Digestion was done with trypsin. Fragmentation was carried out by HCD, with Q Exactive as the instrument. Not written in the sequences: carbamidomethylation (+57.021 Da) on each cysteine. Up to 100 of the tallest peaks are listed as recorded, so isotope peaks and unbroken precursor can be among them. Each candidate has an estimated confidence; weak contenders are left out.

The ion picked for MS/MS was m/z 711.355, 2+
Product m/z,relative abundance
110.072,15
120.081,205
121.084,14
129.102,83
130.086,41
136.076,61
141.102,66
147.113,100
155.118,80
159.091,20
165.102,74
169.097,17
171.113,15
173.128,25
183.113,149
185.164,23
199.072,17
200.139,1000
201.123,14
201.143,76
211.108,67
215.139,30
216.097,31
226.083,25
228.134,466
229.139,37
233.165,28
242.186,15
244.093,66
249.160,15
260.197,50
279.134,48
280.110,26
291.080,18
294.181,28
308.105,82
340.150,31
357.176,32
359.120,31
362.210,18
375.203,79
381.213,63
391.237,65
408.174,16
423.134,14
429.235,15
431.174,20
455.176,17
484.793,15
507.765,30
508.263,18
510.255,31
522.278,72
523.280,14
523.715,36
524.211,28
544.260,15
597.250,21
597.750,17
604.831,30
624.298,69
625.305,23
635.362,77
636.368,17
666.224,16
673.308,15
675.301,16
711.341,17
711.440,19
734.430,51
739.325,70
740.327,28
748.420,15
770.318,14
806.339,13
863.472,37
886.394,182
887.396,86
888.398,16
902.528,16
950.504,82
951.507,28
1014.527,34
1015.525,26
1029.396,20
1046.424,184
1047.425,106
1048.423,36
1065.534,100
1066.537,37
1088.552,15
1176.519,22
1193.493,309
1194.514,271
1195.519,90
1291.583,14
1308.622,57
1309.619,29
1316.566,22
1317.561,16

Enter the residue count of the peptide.
Length: 12 residues.

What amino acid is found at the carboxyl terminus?
That is lysine (K).

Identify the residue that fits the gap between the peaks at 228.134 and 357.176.
Measured gap 129.042 versus residue mass 129.043: a match to glutamate (E).

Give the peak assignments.
* 147.113 = y1 +K
* 260.197 = y2 +I
* 391.237 = y3 +M
* 522.278 = y4 +M
* 635.362 = y5 +L
* 734.430 = y6 +V
* 863.472 = y7 +E
* 950.504 = y8 +S
* 1065.534 = y9 +D
* 1308.622 = y11 +NE
* 228.134 = b2 +IN
* 357.176 = b3 +E
* 129.102 = y1-H2O
* 130.086 = y1-NH3
* 242.186 = y2-H2O
* 1291.583 = y11-NH3
* 211.108 = b2-NH3
* 340.150 = b3-NH3
* 455.176 = b4-NH3
* 770.318 = b7-NH3
* 200.139 = a2
* 216.097 = int. NE-CO
* 226.083 = int. NE-H2O
* 244.093 = int. NE
* 359.120 = int. NED
* 429.235 = int. SEVL
* 431.174 = int. DSEV
* 201.143 = a2+i
* 229.139 = b2+i
* 523.280 = y4+i
* 636.368 = y5+i
* 951.507 = y8+i
* 1066.537 = y9+i
* 1309.619 = y11+i

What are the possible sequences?
- INEDSEVLMMIK	almost certain
Apparently also in the isolation window: NIFCFDNESFK (2+), giving y2 294.181, b3 375.203, y3 381.213, y4 510.255, y5 624.298, y6 739.325, y7 886.394, y8 1046.424, y9 1193.493